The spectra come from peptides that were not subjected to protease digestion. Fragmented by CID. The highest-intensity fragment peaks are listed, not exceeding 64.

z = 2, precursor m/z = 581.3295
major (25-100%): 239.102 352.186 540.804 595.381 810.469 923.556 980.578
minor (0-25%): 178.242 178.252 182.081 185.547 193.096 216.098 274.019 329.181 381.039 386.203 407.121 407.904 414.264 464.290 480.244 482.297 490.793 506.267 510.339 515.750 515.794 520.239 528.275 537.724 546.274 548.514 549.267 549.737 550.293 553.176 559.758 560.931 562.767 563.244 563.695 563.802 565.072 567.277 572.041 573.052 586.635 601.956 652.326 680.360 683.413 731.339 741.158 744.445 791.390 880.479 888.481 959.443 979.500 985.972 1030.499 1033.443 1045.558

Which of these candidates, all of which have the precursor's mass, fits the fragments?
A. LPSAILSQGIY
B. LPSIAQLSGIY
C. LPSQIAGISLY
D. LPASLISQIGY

Answer: D

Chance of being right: 99%
Fragment annotation:
182.08 → y1
239.10 → y2
352.19 → y3
480.24 → y4
567.28 → y5
680.36 → y6
880.48 → y8
482.30 → b5
595.38 → b6
810.47 → b8
923.56 → b9
980.58 → b10
549.27 → y5-H2O
464.29 → b5-H2O
216.10 → int SQ
329.18 → int ISQ
386.20 → int SQIG